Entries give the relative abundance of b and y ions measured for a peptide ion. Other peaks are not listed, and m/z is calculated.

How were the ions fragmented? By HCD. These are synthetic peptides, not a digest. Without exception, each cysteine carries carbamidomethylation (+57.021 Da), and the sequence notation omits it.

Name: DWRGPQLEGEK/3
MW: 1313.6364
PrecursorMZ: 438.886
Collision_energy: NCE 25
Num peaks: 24
147.113 10 y1
229.611 3 b3(2+)
231.613 1 y4(2+)
258.122 2 b4(2+)
276.155 1 y2
288.155 9 y5(2+)
302.114 13 b2
306.648 6 b5(2+)
333.177 25 y3
370.677 20 b6(2+)
400.711 5 y7(2+)
429.222 5 y8(2+)
458.215 6 b3
462.219 47 y4
491.741 3 b8(2+)
507.272 100 y9(2+)
515.236 17 b4
520.251 1 b9(2+)
575.304 66 y5
600.312 14 y10(2+)
703.362 8 y6
740.347 23 b6
853.432 4 b7
857.436 2 y8

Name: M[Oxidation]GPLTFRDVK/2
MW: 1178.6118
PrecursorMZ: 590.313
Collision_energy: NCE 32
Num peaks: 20
147.113 50 y1
205.064 23 b2
246.181 100 y2
302.117 11 b3
361.208 4 y3
415.201 2 b4
467.726 9 b8(2+)
488.285 50 y8(2+)
516.249 3 b5
516.795 15 y9(2+)
517.309 11 y4
663.317 2 b6
664.378 28 y5
765.425 49 y6
819.418 3 b7
878.509 15 y7
934.445 69 b8
975.562 31 y8
1032.584 21 y9
1033.514 20 b9

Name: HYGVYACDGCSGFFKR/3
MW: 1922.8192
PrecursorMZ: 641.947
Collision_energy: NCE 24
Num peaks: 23
175.119 22 y1
301.130 59 b2
346.164 8 b6(2+)
371.206 7 y6(2+)
450.282 11 y3
451.221 7 y7(2+)
457.219 22 b4
479.732 53 y8(2+)
512.203 10 b9(2+)
537.245 8 y9(2+)
620.283 56 b5
652.779 13 y11(2+)
654.372 24 y5
691.320 36 b6
734.311 21 y12(2+)
741.404 37 y6
812.356 100 y14(2+)
893.887 61 y15(2+)
901.435 12 y7
958.456 14 y8
966.377 22 b8
1073.483 17 y9
1233.514 8 y10

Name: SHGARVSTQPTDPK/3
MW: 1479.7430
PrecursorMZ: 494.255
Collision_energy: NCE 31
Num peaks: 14
147.113 11 y1
225.098 31 b2
244.166 100 y2
282.120 1 b3
398.707 1 b8(2+)
462.736 17 b9(2+)
509.258 1 b5
557.293 4 y5
561.786 3 b11(2+)
608.326 1 b6
619.300 35 b12(2+)
628.833 17 y12(2+)
796.406 3 b8
924.465 25 b9